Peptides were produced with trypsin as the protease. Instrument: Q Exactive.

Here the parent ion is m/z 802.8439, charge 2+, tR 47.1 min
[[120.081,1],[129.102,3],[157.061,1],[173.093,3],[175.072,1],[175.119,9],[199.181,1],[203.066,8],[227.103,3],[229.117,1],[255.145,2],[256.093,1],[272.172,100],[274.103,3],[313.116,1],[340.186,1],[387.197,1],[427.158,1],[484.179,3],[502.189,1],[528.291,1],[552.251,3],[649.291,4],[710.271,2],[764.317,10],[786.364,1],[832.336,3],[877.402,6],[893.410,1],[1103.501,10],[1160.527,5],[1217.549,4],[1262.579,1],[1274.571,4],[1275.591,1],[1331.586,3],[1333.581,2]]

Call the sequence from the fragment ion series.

The precursor sits at m/z 802.8439 with charge 2+, so the neutral mass is 1603.673 Da.

y ladder from the C-terminus, baseline water + proton = 19.018:
y1 175.119: +156.101 = R
y2 272.172: +97.053 = P
y3 387.197: +115.025 = D
y5 649.291: +262.094 = possibly D + F, or M + M
y6 764.317: +115.026 = D
y7 877.402: +113.085 = L/I
y9 1103.501: +226.099 = possibly E + P
y10 1160.527: +57.026 = G
y11 1217.549: +57.022 = G
y12 1274.571: +57.022 = G
y13 1331.586: +57.015 = G
The gap from the last y ion to the whole peptide (MH+) is 273.09, which corresponds to possibly S + W

b series, N-terminal residue first, counted from a proton (1.007):
b2 203.066: +202.059 = possibly A + M, or D + S
b3 274.103: +71.037 = A
b? 502.189: +228.086 = possibly M + P, or N + N

The steps fix {202.059}AGGGG{226.099}LD{262.094}DPR, where a mass stands for residues that they leave open. Each L may be isoleucine.

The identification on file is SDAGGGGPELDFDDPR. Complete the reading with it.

202.059: SD, 202.059 by calculation
226.099: PE, 226.095 by calculation
262.094: FD, 262.095 by calculation
Calculated mass 1603.675 Da; observed 1603.673 Da.

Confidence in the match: high, 99%
Peak annotations:
ion	m/z
F immonium	120.08
a2	175.07
y1	175.12
b2	203.07
internal PE	227.10
internal LD	229.12
y2-NH3	255.15
b3-H2O	256.09
y2	272.17
b3	274.10
b4-H2O	313.12
internal PEL	340.19
y3	387.20
b6-H2O	427.16
b7-H2O	484.18
b7	502.19
y9++	552.25
y5	649.29
b9-H2O	710.27
y6	764.32
y7	877.40
y9	1103.50
y10	1160.53
y11	1217.55
y12	1274.57
y13	1331.59